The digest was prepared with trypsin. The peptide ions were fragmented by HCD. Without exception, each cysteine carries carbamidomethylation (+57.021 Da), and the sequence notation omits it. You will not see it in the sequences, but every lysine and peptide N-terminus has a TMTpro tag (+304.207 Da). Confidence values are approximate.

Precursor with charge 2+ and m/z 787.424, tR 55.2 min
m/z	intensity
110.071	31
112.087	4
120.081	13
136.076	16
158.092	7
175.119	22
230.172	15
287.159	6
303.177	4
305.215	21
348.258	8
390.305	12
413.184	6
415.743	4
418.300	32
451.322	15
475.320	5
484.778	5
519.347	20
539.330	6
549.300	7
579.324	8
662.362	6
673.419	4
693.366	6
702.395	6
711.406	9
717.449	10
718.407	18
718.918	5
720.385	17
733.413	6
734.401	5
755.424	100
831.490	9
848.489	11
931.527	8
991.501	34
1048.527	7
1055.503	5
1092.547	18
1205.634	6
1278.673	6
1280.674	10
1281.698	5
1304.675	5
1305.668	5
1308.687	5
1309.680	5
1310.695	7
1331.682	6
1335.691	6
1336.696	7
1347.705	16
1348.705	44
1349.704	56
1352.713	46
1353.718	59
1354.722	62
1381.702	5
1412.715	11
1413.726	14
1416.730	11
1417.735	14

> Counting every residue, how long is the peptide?
A total of 11 residues.

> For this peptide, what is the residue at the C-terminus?
R, arginine.

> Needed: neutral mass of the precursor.
(m/z − 1.00728) × 2 = 1572.833 Da.

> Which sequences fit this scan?
LTPTMM[+15.9949]LYAGR (95%)

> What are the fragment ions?
- 112.087: imm(R-NH3)
- 136.076: imm(Y)
- 158.092: y1-NH3
- 175.119: y1
- 303.177: y3
- 305.215: whole tag
- 390.305: a1
- 418.300: b1
- 519.347: b2
- 579.324: y5
- 662.362: y6-CH4SO
- 717.449: b4
- 755.424: prec-CH4SO++
- 848.489: b5
- 931.527: b6-CH4SO
- 991.501: y9-CH4SO
- 1055.503: y9
- 1092.547: y10-CH4SO

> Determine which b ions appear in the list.
b1, b2, b4 and b5.

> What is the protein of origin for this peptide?
Branched-chain alpha-ketoacid dehydrogenase kinase (BCKDK, O14874), residues 70 to 80.